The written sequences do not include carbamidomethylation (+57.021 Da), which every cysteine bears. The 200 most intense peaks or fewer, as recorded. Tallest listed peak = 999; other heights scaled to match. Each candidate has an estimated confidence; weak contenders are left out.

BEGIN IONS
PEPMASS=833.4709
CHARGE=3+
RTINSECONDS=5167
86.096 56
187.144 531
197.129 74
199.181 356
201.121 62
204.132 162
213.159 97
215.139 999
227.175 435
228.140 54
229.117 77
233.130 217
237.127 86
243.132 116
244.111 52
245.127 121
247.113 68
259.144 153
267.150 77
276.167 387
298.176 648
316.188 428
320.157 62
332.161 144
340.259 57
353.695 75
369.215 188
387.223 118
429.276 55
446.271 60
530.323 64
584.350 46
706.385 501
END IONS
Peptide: TITLTAFKPFFVELALPYAVTR
Assignment confidence: 90%
Close rivals: none close
Calculated monoisotopic mass: 2497.3985 Da
Explained intensity: 70%
Backbone bonds with an ion: 7 of 21
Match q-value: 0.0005
Source protein: A2ML1 protein (A0A8B9E791)
Residues: 645-666
Organism: Anser cygnoides
Neutral mass: 2497.391 Da
Order not fixed by the main ion series: T1-I2, A6-L16, P17-Y18, A19-V20, T21-R22
What each peak is:
86.096: immonium L/I
187.144: a2
197.129: b2-18
215.139: b2
229.117: int. VE
243.132: int. EL
245.127: int. PF
259.144: y2-17
276.167: y2
298.176: b3-18
316.188: b3
332.161: int. PYA
353.695: y6^2
387.223: int. TLTA
429.276: b4
446.271: y4
530.323: b5
706.385: y6

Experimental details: Sample conditions: extract: tryptic peptide digest. Enzyme used for proteolysis: trypsin. Instrument: timsTOF HT.